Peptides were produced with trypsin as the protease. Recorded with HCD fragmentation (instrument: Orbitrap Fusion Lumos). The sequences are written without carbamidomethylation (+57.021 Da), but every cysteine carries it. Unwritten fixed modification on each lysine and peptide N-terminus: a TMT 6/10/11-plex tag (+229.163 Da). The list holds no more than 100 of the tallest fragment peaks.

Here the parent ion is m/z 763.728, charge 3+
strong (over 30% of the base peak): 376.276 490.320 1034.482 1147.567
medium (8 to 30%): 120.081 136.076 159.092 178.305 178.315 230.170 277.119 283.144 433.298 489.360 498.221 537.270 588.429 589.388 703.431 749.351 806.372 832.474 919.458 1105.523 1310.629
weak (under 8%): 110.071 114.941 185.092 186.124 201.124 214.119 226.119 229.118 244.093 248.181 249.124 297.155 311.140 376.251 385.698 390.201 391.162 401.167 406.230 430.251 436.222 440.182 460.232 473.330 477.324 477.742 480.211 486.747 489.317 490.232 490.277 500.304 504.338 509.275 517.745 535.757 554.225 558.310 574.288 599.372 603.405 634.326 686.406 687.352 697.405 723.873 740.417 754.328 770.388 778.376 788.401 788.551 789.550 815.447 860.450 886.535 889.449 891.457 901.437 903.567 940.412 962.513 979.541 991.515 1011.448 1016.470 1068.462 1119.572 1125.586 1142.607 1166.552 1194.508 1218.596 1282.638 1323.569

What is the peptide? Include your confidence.
CFPN[Deamidated]GIDIYFENVGGK
Certainty: very high, 99%
Competing matches: none close

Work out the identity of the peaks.
y1 (376.276); y2 (433.298); y3 (490.320); y4 (589.388); y5 (703.431); y6 (832.474); y7 (979.541); y7^2 (490.277); y8 (1142.607); b1 (390.201); b2 (537.270); b3 (634.326); b4 (749.351); b5 (806.372); b6 (919.458); b7 (1034.482); b8 (1147.567); b9 (1310.629); y5-NH3 (686.406); y6-NH3 (815.447); y7-NH3 (962.513); y8-NH3 (1125.586); b6-H2O (901.437); b7-H2O (1016.470); a2 (509.275); a5 (778.376); a6 (891.457); a8 (1119.572); a9 (1282.638); internal-NV-CO (186.124); internal-ID-CO (201.124); internal-NV (214.119); internal-ID (229.118); internal-EN (244.093); internal-FE-CO (249.124); internal-FE (277.119); internal-YF-CO (283.144); internal-YF (311.140); internal-FEN (391.162); internal-N[Deamidated]GID (401.167); internal-YFE (440.182); internal-FENV (490.232); internal-PN[Deamidated]GID (498.221); internal-YFEN (554.225); imm(F) (120.081); imm(Y) (136.076); cleaved tag (230.170)

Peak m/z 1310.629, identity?
The peak at m/z 1310.629 comes from b9, that is, the first 9 residues (CFPNGIDIY), charge 1+.

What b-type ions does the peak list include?
b1, b2, b3, b4, b5, b6, b7, b8 and b9.